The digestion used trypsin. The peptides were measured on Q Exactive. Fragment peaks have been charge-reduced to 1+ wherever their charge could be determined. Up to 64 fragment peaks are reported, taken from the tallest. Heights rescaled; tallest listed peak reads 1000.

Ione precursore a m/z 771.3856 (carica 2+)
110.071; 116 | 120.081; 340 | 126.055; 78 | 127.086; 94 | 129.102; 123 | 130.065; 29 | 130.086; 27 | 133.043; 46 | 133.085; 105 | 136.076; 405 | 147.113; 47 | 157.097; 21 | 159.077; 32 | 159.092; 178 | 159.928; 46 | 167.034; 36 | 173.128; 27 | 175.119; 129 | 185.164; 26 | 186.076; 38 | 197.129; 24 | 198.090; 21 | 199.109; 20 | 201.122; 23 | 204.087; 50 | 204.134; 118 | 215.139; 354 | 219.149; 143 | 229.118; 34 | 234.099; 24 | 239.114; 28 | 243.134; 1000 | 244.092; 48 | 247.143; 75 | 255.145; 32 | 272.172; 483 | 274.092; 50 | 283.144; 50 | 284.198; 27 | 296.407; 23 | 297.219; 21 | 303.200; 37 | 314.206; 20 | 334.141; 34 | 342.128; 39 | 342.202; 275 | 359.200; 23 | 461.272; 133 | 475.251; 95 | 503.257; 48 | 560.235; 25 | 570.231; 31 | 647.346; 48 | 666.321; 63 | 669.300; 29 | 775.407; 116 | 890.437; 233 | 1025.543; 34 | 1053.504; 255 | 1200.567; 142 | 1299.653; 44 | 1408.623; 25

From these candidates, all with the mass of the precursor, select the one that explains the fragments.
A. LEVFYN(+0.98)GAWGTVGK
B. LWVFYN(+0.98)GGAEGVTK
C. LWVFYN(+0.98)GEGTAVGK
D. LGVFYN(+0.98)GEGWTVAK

A
The number of matched b and y ions is 11 for A, 1 for B, 3 for C and 1 for D.

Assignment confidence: secure
Peak assignments:
  120.081 Imm-F
  129.102 y1-H2O
  130.086 y1-NH3
  136.076 Imm-Y
  147.113 y1
  157.097 internal VG
  159.077 internal GT
  159.092 Imm-W
  173.128 internal TV-CO
  201.122 internal TV
  204.134 y2
  215.139 a2
  219.149 internal VF-CO
  229.118 internal EV
  243.134 b2
  244.092 internal N(+0.98)GA
  247.143 internal VF
  303.200 y3
  314.206 a3
  342.202 b3
  461.272 y5
  647.346 y6
  775.407 y8
  890.437 y9
  1053.504 y10
  1200.567 y11